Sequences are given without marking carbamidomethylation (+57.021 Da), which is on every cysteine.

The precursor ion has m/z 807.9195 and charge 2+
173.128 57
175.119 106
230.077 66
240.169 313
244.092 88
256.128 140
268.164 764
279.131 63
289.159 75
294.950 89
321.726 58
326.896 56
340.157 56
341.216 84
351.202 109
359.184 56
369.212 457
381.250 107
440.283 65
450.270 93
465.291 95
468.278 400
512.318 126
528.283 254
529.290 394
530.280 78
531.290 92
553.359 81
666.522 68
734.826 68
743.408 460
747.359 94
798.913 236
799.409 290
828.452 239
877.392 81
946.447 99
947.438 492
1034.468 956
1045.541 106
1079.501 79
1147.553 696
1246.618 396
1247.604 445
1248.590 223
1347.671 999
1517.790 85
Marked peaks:
y1+	175.119
a2+	240.169
b2+	268.164
y2+	289.159
a3+	341.216
b3-H2O+	351.202
b3+	369.212
a4+	440.283
b4-H2O+	450.270
b4+	468.278
y4+	531.290
y6+	747.359
parent-H2O++	798.913
parent-NH3++	799.409
y8+	947.438
y9+	1034.468
y10+	1147.553
y11+	1246.618
y12+	1347.671
Peptide call: [Acetyl]-PKTVLSAESEELNR (confidence 0.99)
Share of listed intensity explained: 64%
Cleavages seen: 9 of 13
Protein's organism: Homo sapiens
Residues whose order the peaks leave open: P1-K2, A7-E8, S9-E10, E11-L12

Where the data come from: The sample was prepared from Homo sapiens. MS2 fragmentation method: HCD.